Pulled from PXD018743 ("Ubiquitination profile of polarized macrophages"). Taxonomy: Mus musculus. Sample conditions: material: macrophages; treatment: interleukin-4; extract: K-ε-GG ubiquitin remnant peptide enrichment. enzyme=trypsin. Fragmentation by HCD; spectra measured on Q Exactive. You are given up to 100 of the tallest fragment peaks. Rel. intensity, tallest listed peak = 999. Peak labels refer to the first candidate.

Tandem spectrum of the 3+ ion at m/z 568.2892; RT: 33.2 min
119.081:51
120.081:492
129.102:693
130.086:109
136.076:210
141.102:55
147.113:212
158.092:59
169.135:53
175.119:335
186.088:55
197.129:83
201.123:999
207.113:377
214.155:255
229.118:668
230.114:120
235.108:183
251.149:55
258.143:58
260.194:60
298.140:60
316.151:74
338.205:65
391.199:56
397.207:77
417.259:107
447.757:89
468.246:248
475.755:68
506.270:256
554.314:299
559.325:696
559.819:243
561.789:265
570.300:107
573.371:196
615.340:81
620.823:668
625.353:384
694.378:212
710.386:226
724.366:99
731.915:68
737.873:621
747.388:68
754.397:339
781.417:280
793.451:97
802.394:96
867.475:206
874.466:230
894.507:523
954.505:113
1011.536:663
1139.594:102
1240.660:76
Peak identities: y1 +R (175.119) | y2 +K[+114.0429] (417.259) | y3 +H (554.314) | y4 +A (625.353) | y5 +E (754.397) | y6 +I (867.475) | y7 +S (954.505) | y8 +G (1011.536) | y8^2+ (506.270) | y9 +Q (1139.594) | y9^2+ (570.300) | y10^2+ +T (620.823) | y12^2+ +SF (737.873) | y13^2+ +E (802.394) | b2 +VE (229.118) | b3 +S (316.151) | y1-17 (158.092) | y9-17^2+ (561.789) | b3-18 (298.140) | a2 (201.123) | int QG (186.088) | int SF-28 (207.113) | int TQ (230.114) | int SF (235.108) | int GSI (258.143) | imm F (120.081)
Top candidate: VESFTQGSIEAHK[+114.0429]R
Est. probability: 0.99
Other contenders: none
Modifications: a diglycine remnant of ubiquitin on K13; Formula: C72H115N23O25; Calculated mass: 1701.8434 Da; Mass error: +1.4 ppm; Share of listed intensity explained: 58%; Bonds covered: 13 of 13; Neutral mass: 1701.846 Da; Termini: one end was not made by the enzyme